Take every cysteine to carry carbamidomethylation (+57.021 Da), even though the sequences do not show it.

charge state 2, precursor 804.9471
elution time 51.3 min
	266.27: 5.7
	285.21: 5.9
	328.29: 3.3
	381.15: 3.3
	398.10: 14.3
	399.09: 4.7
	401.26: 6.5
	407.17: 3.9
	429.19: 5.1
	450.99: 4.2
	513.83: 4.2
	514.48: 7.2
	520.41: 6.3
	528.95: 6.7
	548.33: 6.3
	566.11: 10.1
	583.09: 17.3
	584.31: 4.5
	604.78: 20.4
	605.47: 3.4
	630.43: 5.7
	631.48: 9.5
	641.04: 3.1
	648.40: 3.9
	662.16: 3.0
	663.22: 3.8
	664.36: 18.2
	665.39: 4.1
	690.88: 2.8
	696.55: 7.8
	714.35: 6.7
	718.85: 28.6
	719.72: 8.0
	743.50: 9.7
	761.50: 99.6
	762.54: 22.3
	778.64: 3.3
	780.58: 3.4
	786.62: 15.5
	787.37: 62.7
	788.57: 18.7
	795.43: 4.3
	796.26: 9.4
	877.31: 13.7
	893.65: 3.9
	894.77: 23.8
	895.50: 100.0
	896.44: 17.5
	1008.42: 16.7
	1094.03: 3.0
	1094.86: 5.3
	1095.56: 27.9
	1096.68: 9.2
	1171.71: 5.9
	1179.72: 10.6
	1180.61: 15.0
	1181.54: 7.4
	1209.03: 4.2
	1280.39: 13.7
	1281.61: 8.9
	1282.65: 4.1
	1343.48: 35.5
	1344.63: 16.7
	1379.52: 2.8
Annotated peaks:
* 266.27 = y2
* 381.15 = y3
* 401.26 = b4
* 548.33 = y10++
* 583.09 = b6-H2O
* 604.78 = y11++
* 664.36 = y6
* 665.39 = y6 iso1
* 714.35 = b7
* 718.85 = y13++
* 877.31 = y8-H2O
* 895.50 = y8
* 896.44 = y8 iso1
* 1008.42 = y9
* 1095.56 = y10
* 1096.68 = y10 iso1
* 1171.71 = b11
* 1343.48 = b13
* 1344.63 = b13 iso1
Potential peptides:
1. GDLDISIPK(+6)PEGDLK(+6) (very high, 99%)
Formula: C58[13C]12H117N17O25
Theoretical neutral mass: 1607.8809 Da
Error: -0.8 ppm
Matched intensity: 43%
Cleavages seen: 9 of 14
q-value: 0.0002
Observed mass: 1607.880 Da
Order not shown by the fragments: G1-D2, L3-D4, P8-K9, P10-E11, L14-K15

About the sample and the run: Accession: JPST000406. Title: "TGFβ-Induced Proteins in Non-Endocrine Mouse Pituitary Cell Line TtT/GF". Sample: Mus musculus. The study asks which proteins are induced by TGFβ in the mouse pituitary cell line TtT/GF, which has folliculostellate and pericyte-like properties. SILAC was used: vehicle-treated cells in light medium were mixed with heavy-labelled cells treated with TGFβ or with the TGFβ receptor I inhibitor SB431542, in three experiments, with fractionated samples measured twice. Recorded for this sample: strain: TtT/GF; material: cultured cells; silac mix: vehicle (light) and SB431542 TGFβ receptor I inhibitor (heavy); fraction: fraction 2. Digestion protease: trypsin. Mass spectrometer: LTQ Orbitrap. Fragment m/z values are accurate only to about 0.5.